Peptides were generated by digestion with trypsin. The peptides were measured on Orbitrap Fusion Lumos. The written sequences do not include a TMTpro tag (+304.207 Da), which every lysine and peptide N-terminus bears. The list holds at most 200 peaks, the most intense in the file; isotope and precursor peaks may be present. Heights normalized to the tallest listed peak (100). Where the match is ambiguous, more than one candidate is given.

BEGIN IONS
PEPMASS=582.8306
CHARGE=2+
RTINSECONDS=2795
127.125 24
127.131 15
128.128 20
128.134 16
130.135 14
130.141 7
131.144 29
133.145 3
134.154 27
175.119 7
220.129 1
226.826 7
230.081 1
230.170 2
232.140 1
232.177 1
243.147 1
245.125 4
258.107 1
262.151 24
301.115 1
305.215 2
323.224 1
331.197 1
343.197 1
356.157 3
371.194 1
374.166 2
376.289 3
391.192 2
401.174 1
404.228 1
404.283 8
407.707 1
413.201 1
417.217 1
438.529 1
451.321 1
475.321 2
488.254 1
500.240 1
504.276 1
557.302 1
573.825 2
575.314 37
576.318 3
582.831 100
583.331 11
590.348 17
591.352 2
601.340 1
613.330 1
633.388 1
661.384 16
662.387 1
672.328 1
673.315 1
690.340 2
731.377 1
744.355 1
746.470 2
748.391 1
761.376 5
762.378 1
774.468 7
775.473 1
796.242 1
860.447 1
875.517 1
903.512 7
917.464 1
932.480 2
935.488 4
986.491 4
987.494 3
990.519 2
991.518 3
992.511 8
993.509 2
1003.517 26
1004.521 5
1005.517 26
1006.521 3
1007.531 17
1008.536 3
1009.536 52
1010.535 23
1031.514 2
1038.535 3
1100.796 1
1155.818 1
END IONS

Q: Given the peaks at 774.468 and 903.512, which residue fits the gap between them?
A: A gap of 129.044 fits glutamate (E), residue mass 129.043.

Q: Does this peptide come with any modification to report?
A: Negative.

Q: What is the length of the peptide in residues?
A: 8 residues in total.

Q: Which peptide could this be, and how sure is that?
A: VADAIESR, probability 99%

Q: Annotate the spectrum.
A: 175.119: y1; 262.151: y2; 391.192: y3; 504.276: y4; 575.314: y5; 690.340: y6; 761.376: y7; 404.283: b1; 475.321: b2; 590.348: b3; 661.384: b4; 774.468: b5; 903.512: b6; 245.125: y2-NH3; 374.166: y3-NH3; 557.302: y5-H2O; 672.328: y6-H2O; 673.315: y6-NH3; 744.355: y7-NH3; 376.289: a1; 633.388: a4; 746.470: a5; 875.517: a6; 573.825: prec-H2O 2+; 582.831: prec 2+; 258.107: internal ADA; 371.194: internal ADAI; 305.215: tag ion; 127.125: tag reporter; 127.131: tag reporter; 128.128: tag reporter; 128.134: tag reporter; 130.135: tag reporter; 130.141: tag reporter; 131.144: tag reporter; 133.145: tag reporter; 134.154: tag reporter; 576.318: y5 13C; 583.331: prec 2+ 13C; 591.352: b3 13C; 662.387: b4 13C; 762.378: y7 13C; 775.473: b5 13C

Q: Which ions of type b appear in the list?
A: b1, b2, b3, b4, b5 and b6.